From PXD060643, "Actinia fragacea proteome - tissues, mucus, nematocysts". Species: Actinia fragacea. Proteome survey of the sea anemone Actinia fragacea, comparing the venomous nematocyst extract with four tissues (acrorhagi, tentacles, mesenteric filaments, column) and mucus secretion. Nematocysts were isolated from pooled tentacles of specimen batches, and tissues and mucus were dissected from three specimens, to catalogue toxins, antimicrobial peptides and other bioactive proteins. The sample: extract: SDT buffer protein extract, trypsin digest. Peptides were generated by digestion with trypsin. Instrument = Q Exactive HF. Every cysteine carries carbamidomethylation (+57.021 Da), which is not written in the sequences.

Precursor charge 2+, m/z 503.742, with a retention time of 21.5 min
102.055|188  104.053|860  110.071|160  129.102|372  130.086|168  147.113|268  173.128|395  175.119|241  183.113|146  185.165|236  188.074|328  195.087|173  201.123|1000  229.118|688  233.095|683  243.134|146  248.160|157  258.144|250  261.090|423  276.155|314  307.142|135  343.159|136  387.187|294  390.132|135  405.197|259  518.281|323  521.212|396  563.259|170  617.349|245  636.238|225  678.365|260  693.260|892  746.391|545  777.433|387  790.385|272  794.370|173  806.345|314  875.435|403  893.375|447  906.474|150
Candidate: MEEVIEEK
Confidence in the match: firm, 99%
Modifications: none
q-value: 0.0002
Protein match: FK506-binding protein 5-like (LOC116290839, A0A6P8HFQ2)
Protein positions: 289-296
Observed mass: 1005.469 Da
Residues the ladder does not order: none
Fragment assignments:
- 102.055: imm E
- 104.053: imm M
- 129.102: y1-H2O
- 130.086: y1-NH3
- 147.113: y1
- 233.095: a2
- 258.144: y2-H2O
- 261.090: b2
- 276.155: y2
- 387.187: y3-H2O
- 390.132: b3
- 405.197: y3
- 518.281: y4
- 617.349: y5
- 746.391: y6
- 875.435: y7